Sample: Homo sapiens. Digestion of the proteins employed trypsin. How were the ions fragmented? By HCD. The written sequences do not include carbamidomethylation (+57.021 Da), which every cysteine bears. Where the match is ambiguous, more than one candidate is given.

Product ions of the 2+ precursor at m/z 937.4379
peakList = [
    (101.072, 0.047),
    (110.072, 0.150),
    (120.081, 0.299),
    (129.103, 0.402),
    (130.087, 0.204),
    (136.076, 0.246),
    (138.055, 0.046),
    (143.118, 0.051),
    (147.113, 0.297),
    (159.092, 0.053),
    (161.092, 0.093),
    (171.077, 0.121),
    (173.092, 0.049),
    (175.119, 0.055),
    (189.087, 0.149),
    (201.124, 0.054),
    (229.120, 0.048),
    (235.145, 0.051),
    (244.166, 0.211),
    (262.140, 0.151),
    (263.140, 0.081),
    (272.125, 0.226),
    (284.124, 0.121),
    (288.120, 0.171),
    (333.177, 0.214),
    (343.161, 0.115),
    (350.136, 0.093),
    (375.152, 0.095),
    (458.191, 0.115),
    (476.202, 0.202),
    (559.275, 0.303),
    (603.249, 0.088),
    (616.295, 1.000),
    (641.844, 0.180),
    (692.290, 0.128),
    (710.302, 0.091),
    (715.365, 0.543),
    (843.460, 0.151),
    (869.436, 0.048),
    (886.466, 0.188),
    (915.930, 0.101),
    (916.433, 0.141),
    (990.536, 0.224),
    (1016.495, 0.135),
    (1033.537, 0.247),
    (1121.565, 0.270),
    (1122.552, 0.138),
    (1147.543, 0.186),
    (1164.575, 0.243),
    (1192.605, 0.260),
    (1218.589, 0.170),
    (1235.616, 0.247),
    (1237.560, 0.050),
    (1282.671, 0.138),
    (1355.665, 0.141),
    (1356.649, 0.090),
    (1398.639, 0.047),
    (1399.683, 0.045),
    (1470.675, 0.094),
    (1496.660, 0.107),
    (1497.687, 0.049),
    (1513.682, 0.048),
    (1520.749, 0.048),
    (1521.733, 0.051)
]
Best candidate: TSTADYAMFK[+43.0058]VGPEADK [almost certain, 99%]
Molecular formula: C81H124N20O29S; Monoisotopic mass: 1872.8564 Da; Error: +2.6 ppm; Backbone bonds with an ion: 12 of 16; From protein: Fibrinogen gamma chain (FGG, P02679)
What each peak is: {"147.113": "y1", "262.140": "y2", "333.177": "y3", "559.275": "y5", "616.295": "y6", "715.365": "y7", "886.466": "y8", "1033.537": "y9", "1164.575": "y10", "1235.616": "y11", "189.087": "b2", "476.202": "b5", "710.302": "b7", "129.103": "y1-18", "130.087": "y1-17", "869.436": "y8-17", "1147.543": "y10-17", "1218.589": "y11-17", "171.077": "b2-18", "272.125": "b3-18", "343.161": "b4-18", "458.191": "b5-18", "692.290": "b7-18", "161.092": "a2", "173.092": "int TA", "284.124": "int GPE", "288.120": "int TAD", "350.136": "int ADY", "375.152": "int STAD", "120.081": "immonium F", "136.076": "immonium Y"}